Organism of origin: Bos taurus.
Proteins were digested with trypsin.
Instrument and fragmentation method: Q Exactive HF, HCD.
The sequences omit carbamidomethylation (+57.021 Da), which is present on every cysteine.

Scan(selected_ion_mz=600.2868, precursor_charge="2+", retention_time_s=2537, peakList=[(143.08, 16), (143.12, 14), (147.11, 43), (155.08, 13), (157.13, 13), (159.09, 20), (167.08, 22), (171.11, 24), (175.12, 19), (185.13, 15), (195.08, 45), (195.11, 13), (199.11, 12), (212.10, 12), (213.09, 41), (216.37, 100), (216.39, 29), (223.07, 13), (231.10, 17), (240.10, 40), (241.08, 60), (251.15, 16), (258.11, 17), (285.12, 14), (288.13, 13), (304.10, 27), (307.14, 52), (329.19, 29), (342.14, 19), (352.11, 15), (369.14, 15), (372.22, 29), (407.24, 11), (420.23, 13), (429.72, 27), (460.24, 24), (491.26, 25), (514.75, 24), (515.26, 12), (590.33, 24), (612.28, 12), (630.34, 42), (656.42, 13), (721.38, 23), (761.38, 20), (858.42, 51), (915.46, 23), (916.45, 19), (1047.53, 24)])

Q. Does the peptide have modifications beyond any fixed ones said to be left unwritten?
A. Yes. The peptide carries the following: oxidation on P4.

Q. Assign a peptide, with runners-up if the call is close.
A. GGGP(ox)GPMGLMGPR
Confidence: 90%

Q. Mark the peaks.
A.
mz,ion
175.12,y1
285.12,b4
329.19,y3
342.14,b5
429.72,y8^2+
460.24,y4
514.75,y10^2+
630.34,y6
761.38,y7
858.42,y8
915.46,y9

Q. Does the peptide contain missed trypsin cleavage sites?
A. The peptide contains none.

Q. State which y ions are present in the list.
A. y1, y3, y4, y6, y7, y8, y9 and y10.